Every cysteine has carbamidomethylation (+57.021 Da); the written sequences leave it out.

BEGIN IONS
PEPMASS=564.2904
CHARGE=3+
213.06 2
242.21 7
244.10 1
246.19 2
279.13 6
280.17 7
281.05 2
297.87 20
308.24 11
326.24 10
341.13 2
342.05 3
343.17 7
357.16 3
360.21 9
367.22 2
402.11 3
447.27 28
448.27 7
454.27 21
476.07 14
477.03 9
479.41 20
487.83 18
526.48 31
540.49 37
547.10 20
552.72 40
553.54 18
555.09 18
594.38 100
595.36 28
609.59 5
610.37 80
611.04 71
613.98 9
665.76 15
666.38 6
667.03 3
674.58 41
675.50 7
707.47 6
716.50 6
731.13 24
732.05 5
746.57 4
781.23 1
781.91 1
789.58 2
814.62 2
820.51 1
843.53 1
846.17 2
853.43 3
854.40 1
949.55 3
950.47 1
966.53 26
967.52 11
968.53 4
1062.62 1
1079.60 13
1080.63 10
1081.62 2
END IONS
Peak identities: 360.21 is y3, 447.27 is y4, 594.38 is y5, 297.87 is y5^2+, 707.47 is y6, 820.51 is y7, 479.41 is y8^2+, 552.72 is y9^2+, 610.37 is y10^2+, 674.58 is y11^2+, 731.13 is y12^2+, 487.83 is y12^3+, 666.38 is b11^2+, 343.17 is y3-17, 326.24 is b3-18, 454.27 is b4-18, 853.43 is b7-18, 966.53 is b8-18, 1079.60 is b9-18, 540.49 is b9-18^2+, 613.98 is b10-18^2+, 448.27 is y4 13C, 595.36 is y5 13C, 967.52 is b8-18 13C, 1080.63 is b9-18 13C
Match: ETLQDFHLIFSNAR - confident, 99%
Modifications: none
Theoretical neutral mass: 1689.8475 Da
Precursor mass error: +1.1 ppm
Bonds covered: 10 of 13
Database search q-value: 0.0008
Protein match: Transcription regulatory protein SNF2 (SNF2, P22082)
Taxon: Saccharomyces cerevisiae
Precursor neutral mass: 1689.849 Da

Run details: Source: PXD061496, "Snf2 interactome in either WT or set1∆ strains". The sample derives from Saccharomyces cerevisiae. Sample details: material: Snf2-GFP affinity purification; extract: GFP nanobody pull-down, in-gel trypsin digest. Digestion of the proteins employed trypsin. Acquisition was done on Orbitrap Fusion. Fragment tolerance: 0.5 m/z.